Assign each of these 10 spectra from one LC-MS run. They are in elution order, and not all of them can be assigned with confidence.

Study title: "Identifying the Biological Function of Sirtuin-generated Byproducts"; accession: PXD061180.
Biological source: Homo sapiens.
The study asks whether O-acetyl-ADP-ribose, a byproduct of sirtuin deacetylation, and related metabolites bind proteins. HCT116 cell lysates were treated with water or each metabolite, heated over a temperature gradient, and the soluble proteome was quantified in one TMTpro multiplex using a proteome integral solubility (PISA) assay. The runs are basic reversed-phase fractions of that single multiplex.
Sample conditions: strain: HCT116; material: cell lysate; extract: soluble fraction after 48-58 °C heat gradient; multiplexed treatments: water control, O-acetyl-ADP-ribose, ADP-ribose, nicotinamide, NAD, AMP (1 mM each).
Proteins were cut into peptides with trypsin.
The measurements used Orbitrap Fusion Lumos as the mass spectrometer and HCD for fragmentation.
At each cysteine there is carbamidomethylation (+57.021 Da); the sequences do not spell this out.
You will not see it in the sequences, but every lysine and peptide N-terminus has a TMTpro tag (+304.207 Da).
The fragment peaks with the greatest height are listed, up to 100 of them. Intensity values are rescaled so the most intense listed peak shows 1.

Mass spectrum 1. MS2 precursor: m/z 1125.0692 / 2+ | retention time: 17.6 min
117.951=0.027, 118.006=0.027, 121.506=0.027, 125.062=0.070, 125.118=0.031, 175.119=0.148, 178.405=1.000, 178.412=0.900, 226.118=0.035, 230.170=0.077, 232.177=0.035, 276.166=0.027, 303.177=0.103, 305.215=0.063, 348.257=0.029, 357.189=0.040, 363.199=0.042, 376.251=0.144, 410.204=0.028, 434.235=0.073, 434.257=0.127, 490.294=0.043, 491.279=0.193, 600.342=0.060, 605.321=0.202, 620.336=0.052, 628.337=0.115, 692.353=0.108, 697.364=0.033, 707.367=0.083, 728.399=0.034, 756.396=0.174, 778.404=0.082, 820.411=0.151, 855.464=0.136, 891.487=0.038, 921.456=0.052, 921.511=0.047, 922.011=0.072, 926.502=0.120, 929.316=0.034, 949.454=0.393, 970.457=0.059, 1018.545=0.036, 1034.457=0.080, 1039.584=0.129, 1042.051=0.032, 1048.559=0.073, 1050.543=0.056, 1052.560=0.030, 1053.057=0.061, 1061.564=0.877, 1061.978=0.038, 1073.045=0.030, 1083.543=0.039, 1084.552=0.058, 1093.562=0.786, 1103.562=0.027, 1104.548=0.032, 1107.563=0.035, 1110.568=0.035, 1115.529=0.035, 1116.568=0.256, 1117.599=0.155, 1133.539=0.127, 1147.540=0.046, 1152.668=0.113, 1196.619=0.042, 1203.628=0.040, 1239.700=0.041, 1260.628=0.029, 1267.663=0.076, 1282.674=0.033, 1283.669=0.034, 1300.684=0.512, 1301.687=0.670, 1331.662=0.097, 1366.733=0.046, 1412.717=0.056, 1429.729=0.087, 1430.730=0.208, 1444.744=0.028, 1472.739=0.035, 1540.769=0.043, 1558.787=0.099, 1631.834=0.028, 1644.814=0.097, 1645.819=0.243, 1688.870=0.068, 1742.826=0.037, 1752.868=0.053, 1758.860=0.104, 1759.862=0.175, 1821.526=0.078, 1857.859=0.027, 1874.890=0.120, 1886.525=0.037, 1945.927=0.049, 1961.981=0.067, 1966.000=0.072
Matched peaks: 175.119 y(1), 276.166 y(2), 363.199 y(3), 434.235 y(4), 620.336 y(6), 707.367 y(7), 778.404 y(8), 891.487 y(9), 1203.628 y(12), 1300.684 y(13), 1429.729 y(14), 1644.814 y(16), 1758.860 y(17), 376.251 b(1), 491.279 b(2), 605.321 b(3), 692.353 b(4), 820.411 b(5), 949.454 b(6), 1133.539 b(8), 1282.674 y(13)-H2O, 1283.669 y(13)-NH3, 1540.769 y(15)-NH3, 1115.529 b(8)-H2O, 348.257 a(1), 921.456 a(6), 410.204 PSPQ internal, 305.215 whole tag, 1301.687 y(13) isotope, 1759.862 y(17) isotope
Likeliest peptide: AN[+0.9840]NSQEPSPQLASSVASTR - favoured, 70%; ANN[+0.9840]SQEPSPQLASSVASTR - outside chance, 25%
Too few site-determining ions to place the modification firmly.
Neutral mass: 2248.124 Da

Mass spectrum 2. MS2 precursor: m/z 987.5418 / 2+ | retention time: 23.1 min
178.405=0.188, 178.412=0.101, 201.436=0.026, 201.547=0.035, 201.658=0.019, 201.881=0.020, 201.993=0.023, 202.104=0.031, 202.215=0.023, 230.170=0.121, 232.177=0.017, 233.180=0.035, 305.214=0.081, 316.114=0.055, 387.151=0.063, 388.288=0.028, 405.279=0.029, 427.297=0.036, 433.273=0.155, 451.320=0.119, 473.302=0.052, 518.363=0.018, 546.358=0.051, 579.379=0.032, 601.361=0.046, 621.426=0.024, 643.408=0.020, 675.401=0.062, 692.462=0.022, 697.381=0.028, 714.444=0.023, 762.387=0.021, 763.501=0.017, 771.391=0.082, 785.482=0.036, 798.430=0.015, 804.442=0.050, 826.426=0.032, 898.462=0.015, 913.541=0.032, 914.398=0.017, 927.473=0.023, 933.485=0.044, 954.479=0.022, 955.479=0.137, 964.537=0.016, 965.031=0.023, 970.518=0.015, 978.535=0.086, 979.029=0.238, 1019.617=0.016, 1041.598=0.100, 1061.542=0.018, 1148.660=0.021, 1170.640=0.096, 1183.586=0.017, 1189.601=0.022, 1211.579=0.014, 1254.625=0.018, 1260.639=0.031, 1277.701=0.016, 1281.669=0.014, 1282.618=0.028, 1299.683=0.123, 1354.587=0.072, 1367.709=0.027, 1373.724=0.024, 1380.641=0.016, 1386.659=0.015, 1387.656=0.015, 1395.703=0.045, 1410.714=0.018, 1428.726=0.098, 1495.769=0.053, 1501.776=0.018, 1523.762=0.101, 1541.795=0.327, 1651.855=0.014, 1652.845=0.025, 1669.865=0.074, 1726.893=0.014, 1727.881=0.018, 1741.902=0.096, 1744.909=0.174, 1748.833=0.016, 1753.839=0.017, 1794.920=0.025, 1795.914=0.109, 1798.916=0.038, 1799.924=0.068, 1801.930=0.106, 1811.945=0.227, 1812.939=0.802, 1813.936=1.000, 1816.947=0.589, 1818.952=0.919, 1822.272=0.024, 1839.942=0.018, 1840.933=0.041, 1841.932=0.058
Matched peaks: none
Likeliest peptide: unknown
Neutral mass: 1973.069 Da

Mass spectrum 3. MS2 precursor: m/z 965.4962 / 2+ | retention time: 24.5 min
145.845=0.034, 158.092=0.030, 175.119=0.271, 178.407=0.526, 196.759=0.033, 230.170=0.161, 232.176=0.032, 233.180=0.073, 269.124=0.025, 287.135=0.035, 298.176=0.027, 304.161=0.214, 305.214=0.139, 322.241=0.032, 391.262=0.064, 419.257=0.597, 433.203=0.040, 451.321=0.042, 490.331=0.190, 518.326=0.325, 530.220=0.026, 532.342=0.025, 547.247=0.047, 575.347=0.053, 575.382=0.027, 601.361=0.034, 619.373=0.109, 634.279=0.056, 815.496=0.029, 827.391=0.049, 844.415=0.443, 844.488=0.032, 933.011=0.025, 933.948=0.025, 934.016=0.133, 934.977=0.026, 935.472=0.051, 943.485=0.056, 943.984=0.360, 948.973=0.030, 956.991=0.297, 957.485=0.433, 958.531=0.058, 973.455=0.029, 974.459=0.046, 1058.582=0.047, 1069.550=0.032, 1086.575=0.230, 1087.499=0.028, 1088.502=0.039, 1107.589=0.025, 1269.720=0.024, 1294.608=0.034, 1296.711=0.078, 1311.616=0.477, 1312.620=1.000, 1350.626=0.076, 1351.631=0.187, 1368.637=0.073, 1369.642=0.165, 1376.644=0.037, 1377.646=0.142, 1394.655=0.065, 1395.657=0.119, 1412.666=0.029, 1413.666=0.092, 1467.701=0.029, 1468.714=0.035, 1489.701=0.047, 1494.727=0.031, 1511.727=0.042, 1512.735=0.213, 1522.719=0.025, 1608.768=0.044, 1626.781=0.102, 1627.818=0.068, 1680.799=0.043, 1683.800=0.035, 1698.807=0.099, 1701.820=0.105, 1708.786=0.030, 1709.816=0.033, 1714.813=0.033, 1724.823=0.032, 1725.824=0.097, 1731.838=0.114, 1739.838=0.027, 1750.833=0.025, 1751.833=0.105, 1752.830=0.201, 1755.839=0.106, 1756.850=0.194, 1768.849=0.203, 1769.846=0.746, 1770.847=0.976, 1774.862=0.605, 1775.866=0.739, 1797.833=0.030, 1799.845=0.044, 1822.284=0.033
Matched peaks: 175.119 y(1), 304.161 y(2), 433.203 y(3), 547.247 y(4), 634.279 y(5), 844.415 y(7), 973.455 y(8), 1087.499 y(9), 1311.616 y(11), 1412.666 y(12), 1511.727 y(13), 419.257 b(1), 518.326 b(2), 619.373 b(3), 1086.575 b(7), 1296.711 b(9), 158.092 y(1)-NH3, 287.135 y(2)-NH3, 530.220 y(4)-NH3, 827.391 y(7)-NH3, 1394.655 y(12)-H2O, 601.361 b(3)-H2O, 1069.550 b(7)-NH3, 391.262 a(1), 490.331 a(2), 1058.582 a(7), 298.176 PLS internal, 305.214 whole tag
Likeliest peptide: NVTE[-18.0106]LNEPLSNEER - probable, 85%
Theoretical neutral mass: 1928.9764 Da
Neutral mass: 1928.978 Da

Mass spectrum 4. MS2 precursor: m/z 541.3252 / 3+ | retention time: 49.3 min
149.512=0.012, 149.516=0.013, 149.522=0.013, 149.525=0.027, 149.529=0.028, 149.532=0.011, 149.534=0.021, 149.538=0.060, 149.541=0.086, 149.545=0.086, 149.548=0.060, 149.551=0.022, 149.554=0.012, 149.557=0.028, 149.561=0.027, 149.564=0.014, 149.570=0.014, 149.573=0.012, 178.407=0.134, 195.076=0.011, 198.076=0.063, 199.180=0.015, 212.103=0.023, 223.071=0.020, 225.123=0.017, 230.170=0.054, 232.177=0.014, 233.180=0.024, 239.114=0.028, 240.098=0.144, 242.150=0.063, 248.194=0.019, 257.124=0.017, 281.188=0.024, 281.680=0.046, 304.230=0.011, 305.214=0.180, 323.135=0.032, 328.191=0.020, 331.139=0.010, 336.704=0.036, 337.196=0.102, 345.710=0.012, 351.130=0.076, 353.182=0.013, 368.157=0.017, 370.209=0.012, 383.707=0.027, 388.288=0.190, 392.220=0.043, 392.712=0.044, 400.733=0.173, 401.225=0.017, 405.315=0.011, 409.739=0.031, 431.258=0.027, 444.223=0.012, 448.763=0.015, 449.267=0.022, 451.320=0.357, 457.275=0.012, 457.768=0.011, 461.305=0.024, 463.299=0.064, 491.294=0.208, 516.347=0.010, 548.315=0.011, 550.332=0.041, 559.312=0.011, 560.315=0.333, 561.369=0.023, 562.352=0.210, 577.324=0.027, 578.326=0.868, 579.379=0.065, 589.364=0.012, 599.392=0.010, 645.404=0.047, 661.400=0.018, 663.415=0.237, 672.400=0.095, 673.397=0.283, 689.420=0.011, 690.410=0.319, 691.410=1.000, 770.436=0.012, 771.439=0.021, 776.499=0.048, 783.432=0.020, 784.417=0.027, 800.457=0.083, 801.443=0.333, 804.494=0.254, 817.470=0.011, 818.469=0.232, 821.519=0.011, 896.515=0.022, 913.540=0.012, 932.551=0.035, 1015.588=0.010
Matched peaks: 451.320 y(1), 579.379 y(2), 690.410 y(3), 345.710 y(3)++, 818.469 y(4), 409.739 y(4)++, 491.294 b(1), 578.326 b(2), 691.410 b(3), 804.494 b(4), 932.551 b(5), 561.369 y(2)-H2O, 562.352 y(2)-NH3, 281.680 y(2)-NH3++, 672.400 y(3)-H2O, 337.196 y(3)-NH3++, 800.457 y(4)-H2O, 801.443 y(4)-NH3, 401.225 y(4)-NH3++, 457.768 y(5)-NH3++, 560.315 b(2)-H2O, 673.397 b(3)-H2O, 463.299 a(1), 550.332 a(2), 663.415 a(3), 776.499 a(4), 212.103 QQ[-17.0265]-CO internal, 240.098 QQ[-17.0265] internal, 242.150 LQ internal, 353.182 LQQ[-17.0265] internal, 368.157 QQ[-17.0265]Q internal, 305.214 whole tag
Likeliest peptide: WSLLQQ[-17.0265]QK - favoured, 75%
Neutral mass: 1620.954 Da

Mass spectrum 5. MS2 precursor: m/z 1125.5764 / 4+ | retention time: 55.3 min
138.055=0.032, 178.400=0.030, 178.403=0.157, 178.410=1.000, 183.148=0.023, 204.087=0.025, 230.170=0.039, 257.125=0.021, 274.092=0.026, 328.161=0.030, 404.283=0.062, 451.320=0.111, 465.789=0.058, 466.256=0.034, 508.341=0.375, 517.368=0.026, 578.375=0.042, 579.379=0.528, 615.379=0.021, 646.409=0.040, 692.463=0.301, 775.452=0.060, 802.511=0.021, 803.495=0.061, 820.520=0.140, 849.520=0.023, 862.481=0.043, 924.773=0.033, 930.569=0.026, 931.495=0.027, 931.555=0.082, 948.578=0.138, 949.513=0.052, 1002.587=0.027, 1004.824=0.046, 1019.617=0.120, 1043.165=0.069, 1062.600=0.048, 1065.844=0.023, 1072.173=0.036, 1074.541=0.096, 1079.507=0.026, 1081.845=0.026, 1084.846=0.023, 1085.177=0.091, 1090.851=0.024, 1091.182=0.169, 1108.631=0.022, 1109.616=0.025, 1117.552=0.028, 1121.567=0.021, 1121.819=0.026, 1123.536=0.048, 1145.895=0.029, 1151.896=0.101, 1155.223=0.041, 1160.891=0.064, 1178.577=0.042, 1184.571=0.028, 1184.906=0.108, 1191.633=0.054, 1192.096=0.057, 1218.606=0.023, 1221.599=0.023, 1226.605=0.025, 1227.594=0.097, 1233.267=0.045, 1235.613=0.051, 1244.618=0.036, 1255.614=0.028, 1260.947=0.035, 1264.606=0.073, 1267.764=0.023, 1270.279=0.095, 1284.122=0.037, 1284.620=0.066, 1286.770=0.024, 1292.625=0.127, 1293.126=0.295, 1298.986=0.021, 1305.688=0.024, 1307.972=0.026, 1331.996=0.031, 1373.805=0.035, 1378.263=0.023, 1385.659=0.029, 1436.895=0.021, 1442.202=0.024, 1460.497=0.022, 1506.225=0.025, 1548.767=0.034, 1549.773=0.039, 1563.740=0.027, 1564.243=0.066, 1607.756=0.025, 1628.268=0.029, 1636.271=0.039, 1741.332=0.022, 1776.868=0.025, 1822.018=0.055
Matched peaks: 451.320 y(1), 508.341 y(2), 579.379 y(3), 692.463 y(4), 820.520 y(5), 948.578 y(6), 1019.617 y(7), 615.379 y(9)++, 1286.770 y(10), 1373.805 y(11), 404.283 b(1), 517.368 b(2), 646.409 b(3), 775.452 b(4), 862.481 b(5), 949.513 b(6), 1062.600 b(7), 1191.633 b(8), 1305.688 b(9), 1548.767 b(11), 1074.541 b(16)++, 1292.625 b(20)++, 1385.659 b(22)++, 1442.202 b(23)++, 1506.225 b(24)++, 1563.740 b(25)++, 1090.851 b(27)+++, 1160.891 b(29)+++, 1184.571 b(30)+++, 803.495 y(5)-NH3, 931.555 y(6)-NH3, 1002.587 y(7)-NH3, 1226.605 b(19)-NH3++, 1284.122 b(20)-NH3++, 257.125 QQ internal, 328.161 AQQ internal, 1184.906 b(30)+++ isotope, 1284.620 b(20)-NH3++ isotope, 1293.126 b(20)++ isotope, 1549.773 b(11) isotope, 1564.243 b(25)++ isotope
Likeliest peptide: VLEESSIENQDVSQERPHSN[+0.9840]GELQDSGPLAQQLAGK - uncertain, 50%; VLEESSIENQDVSQ[+0.9840]ERPHSNGELQDSGPLAQQLAGK - outside chance, 5%
Too few site-determining ions to place the modification firmly.
Neutral mass: 4498.276 Da

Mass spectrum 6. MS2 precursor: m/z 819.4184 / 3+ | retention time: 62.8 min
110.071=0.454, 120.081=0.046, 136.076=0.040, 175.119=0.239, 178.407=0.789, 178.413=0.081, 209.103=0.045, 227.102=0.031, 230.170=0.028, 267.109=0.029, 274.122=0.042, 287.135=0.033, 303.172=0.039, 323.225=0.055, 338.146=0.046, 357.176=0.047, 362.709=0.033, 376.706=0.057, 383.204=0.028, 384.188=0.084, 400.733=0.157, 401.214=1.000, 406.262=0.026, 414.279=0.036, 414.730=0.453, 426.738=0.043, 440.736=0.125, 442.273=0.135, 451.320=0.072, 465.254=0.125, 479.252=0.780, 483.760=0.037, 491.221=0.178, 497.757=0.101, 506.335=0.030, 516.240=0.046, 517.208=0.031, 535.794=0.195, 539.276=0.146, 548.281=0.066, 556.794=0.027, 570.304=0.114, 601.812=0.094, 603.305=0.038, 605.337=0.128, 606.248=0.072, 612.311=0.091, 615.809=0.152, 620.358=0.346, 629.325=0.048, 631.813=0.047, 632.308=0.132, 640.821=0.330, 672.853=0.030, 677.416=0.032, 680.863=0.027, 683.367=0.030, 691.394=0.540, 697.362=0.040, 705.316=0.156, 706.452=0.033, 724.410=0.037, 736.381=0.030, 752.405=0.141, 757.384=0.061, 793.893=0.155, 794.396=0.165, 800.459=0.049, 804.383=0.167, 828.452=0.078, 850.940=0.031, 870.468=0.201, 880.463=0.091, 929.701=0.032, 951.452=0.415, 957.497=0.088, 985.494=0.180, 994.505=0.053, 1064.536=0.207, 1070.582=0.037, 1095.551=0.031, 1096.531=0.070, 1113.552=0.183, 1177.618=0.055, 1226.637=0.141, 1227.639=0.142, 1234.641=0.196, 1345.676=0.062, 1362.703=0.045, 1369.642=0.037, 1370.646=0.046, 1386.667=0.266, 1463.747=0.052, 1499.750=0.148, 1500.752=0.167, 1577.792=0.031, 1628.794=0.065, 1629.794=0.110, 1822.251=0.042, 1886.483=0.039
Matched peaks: 175.119 y(1), 401.214 y(3), 516.240 y(4), 629.325 y(5), 757.384 y(6), 870.468 y(7), 985.494 y(8), 1113.552 y(9), 1226.637 y(10), 1386.667 y(11), 1499.750 y(12), 1628.794 y(13), 620.358 b(3), 691.394 b(4), 828.452 b(5), 414.730 b(5)++, 957.497 b(6), 479.252 b(6)++, 1070.582 b(7), 535.794 b(7)++, 615.809 b(8)++, 736.381 b(10)++, 793.893 b(11)++, 287.135 y(2)-NH3, 383.204 y(3)-H2O, 384.188 y(3)-NH3, 1095.551 y(9)-H2O, 1096.531 y(9)-NH3, 1369.642 y(11)-NH3, 800.459 a(5), 209.103 AH internal, 227.102 PE internal, 267.109 HE internal, 274.122 IC internal, 338.146 AHE internal, 357.176 LQD internal, 517.208 CLQD internal, 110.071 imm H, 794.396 b(11)++ isotope, 1227.639 y(10) isotope, 1370.646 y(11)-NH3 isotope, 1500.752 y(12) isotope, 1629.794 y(13) isotope
Likeliest peptide: SLDAHEICLQDIQLDPER - secure, 99%
Theoretical neutral mass: 2455.2338 Da
Neutral mass: 2455.233 Da

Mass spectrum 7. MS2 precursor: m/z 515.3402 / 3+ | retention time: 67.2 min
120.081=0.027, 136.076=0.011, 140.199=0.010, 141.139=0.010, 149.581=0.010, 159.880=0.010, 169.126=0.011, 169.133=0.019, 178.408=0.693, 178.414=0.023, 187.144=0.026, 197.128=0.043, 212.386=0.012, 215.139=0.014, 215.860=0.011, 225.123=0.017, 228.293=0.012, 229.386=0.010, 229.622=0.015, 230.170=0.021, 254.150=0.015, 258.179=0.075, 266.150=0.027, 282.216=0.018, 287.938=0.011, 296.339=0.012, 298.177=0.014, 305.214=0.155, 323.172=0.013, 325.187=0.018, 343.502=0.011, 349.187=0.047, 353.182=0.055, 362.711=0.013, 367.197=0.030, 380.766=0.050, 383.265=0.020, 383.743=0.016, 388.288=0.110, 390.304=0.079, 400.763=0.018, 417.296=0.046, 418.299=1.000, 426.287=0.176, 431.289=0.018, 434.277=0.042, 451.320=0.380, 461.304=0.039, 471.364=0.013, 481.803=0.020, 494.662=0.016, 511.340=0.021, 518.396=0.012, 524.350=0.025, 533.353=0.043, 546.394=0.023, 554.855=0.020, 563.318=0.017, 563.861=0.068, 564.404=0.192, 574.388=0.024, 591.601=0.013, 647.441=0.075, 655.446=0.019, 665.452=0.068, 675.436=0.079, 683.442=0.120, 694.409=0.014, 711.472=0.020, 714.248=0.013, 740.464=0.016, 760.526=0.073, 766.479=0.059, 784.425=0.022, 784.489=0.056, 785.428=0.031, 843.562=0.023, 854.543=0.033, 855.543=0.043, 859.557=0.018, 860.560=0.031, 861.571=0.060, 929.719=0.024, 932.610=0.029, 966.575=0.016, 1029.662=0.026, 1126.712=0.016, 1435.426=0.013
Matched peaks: 451.320 y(1), 564.404 y(2), 647.441 y(3), 760.526 y(4), 380.766 y(4)++, 861.571 y(5), 431.289 y(5)++, 932.610 y(6), 1029.662 y(7), 1126.712 y(8), 563.861 y(8)++, 418.299 b(1), 683.442 b(4), 784.489 b(5), 546.394 y(2)-H2O, 843.562 y(5)-H2O, 554.855 y(8)-H2O++, 766.479 b(5)-H2O, 390.304 a(1), 655.446 a(4), 169.133 LT[-18.0106]-CO internal, 187.144 TL-CO internal, 197.128 LT[-18.0106] internal, 215.139 TL internal, 266.150 PPA internal, 298.177 TLT[-18.0106] internal, 367.197 PPAT internal, 563.318 PPATLT[-18.0106] internal, 305.214 whole tag
Likeliest peptide: LPPATLT[-18.0106]LK - uncertain, 60%; LPPAT[-18.0106]LTLK - outside chance, 10%
Too few site-determining ions to place the modification firmly.
Neutral mass: 1542.999 Da

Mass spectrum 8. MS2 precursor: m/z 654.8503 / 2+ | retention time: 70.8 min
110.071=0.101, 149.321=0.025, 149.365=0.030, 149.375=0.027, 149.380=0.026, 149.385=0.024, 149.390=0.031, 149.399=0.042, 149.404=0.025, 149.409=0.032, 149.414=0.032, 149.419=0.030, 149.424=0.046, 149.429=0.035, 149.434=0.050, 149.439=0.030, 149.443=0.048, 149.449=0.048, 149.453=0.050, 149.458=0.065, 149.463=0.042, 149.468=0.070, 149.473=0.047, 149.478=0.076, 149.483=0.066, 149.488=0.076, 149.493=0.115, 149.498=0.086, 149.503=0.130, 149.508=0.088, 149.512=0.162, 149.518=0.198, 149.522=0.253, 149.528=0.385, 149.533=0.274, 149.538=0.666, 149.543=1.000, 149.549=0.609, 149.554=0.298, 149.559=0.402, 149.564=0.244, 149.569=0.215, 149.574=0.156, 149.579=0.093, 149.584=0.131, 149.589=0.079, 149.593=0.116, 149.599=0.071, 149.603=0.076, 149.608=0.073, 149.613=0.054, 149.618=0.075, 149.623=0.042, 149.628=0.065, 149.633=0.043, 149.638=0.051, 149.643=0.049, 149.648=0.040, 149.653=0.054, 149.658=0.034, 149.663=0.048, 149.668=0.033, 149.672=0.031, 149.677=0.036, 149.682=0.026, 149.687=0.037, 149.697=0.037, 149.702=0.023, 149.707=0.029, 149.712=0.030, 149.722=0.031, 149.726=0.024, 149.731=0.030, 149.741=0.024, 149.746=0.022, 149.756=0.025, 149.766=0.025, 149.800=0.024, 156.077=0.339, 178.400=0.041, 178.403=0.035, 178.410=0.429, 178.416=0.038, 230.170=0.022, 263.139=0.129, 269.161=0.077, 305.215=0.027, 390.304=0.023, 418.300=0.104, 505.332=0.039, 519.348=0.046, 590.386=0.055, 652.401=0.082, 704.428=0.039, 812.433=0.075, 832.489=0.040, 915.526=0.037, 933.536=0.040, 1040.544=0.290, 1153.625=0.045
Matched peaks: 156.077 y(1), 269.161 y(2), 418.300 b(1), 505.332 b(2), 652.401 b(3), 812.433 b(4), 1040.544 b(6), 1153.625 b(7), 390.304 a(1), 110.071 imm H, 305.215 whole tag
Likeliest peptide: ISFCLDIH - favoured, 65%
Neutral mass: 1307.686 Da

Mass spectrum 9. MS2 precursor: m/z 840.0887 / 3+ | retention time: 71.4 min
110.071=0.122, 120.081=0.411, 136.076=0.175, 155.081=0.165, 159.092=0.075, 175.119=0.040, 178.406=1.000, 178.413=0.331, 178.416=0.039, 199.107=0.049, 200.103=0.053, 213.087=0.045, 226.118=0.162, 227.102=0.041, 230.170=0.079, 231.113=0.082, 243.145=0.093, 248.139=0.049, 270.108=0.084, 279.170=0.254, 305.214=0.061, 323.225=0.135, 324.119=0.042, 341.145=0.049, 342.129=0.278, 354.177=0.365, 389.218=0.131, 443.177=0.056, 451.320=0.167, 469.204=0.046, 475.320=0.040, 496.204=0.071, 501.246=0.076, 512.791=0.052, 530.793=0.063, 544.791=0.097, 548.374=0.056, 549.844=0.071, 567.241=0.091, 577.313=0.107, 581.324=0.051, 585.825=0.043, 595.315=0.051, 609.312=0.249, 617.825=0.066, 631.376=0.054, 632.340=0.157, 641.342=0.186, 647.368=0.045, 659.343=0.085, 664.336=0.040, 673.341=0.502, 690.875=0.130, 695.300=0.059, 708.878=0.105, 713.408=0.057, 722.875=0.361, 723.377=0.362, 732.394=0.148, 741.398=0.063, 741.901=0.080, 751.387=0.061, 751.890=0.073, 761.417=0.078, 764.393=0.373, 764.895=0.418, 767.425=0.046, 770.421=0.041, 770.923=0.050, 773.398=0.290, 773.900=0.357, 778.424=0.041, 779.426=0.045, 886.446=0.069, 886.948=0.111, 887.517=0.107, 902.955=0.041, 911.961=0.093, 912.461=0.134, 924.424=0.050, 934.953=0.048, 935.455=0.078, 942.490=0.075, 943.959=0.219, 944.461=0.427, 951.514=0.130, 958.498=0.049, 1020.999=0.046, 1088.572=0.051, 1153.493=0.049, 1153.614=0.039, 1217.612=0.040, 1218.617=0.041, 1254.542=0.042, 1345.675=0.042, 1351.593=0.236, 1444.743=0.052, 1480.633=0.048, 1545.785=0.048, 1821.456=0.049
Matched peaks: 279.170 y(2), 632.340 y(6), 475.320 b(2), 951.514 b(6), 1088.572 b(7), 544.791 b(7)++, 1217.612 b(8), 609.312 b(8)++, 1345.675 b(9), 673.341 b(9)++, 1444.743 b(10), 722.875 b(10)++, 1545.785 b(11), 773.398 b(11)++, 886.446 b(13)++, 943.959 b(14)++, 1020.999 b(16)++, 389.218 y(3)-H2O, 887.517 b(6)-CH4SO, 1153.614 b(8)-CH4SO, 664.336 b(9)-H2O++, 764.393 b(11)-H2O++, 934.953 b(14)-H2O++, 935.455 b(14)-NH3++, 548.374 a(3), 226.118 PGA internal, 270.108 DPG internal, 324.119 PED-H2O internal, 341.145 DPGA internal, 342.129 PED internal, 354.177 PGAQ internal, 443.177 TPED internal, 496.204 PEDPG internal, 501.246 PGAQF internal, 567.241 PEDPGA internal, 110.071 imm H, 120.081 imm F, 305.214 whole tag, 723.377 b(10)++ isotope, 764.895 b(11)-H2O++ isotope, 773.900 b(11)++ isotope, 886.948 b(13)++ isotope, 944.461 b(14)++ isotope, 1218.617 b(8) isotope
Likeliest peptide: GLTM[+15.9949]LDHEQVTPEDPGAQFL - secure, 99%
Theoretical neutral mass: 2517.2382 Da
Neutral mass: 2517.244 Da

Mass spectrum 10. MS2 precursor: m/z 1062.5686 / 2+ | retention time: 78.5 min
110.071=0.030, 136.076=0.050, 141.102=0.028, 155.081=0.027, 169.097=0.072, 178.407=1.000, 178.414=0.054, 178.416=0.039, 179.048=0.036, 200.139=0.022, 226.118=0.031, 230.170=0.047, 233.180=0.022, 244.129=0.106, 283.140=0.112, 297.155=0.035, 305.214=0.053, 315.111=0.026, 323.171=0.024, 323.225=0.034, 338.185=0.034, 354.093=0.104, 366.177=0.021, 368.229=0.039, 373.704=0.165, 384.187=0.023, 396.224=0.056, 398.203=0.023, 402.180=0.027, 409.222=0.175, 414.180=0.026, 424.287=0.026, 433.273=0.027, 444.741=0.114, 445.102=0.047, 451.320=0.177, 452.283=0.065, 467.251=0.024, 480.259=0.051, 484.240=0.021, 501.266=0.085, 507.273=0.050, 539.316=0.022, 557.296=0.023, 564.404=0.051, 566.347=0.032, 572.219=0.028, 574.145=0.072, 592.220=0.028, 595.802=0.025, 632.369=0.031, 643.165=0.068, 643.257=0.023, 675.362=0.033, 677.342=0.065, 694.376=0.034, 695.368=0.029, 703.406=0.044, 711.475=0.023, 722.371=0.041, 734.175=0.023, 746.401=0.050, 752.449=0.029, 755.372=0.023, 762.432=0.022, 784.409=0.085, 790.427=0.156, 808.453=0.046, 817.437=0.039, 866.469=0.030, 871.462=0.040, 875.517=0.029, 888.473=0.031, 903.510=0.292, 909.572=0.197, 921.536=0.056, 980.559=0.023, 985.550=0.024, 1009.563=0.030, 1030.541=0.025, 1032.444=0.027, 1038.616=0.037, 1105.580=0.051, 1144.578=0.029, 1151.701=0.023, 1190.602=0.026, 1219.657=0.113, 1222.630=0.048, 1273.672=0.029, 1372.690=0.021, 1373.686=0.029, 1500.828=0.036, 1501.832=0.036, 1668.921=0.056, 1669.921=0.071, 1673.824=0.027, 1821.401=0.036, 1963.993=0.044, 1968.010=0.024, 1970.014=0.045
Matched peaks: 451.320 y(1), 566.347 y(2), 752.449 y(4), 980.559 y(6), 452.283 b(1), 539.316 b(2), 871.462 b(6), 1144.578 b(8), 1372.690 b(10), 1673.824 b(13), 784.409 y(12)-H2O++, 424.287 a(1), 305.214 whole tag, 1373.686 b(10) isotope
Likeliest peptide: FSFGGALCVESVDK - probable, 85%
Theoretical neutral mass: 2123.1218 Da
Neutral mass: 2123.123 Da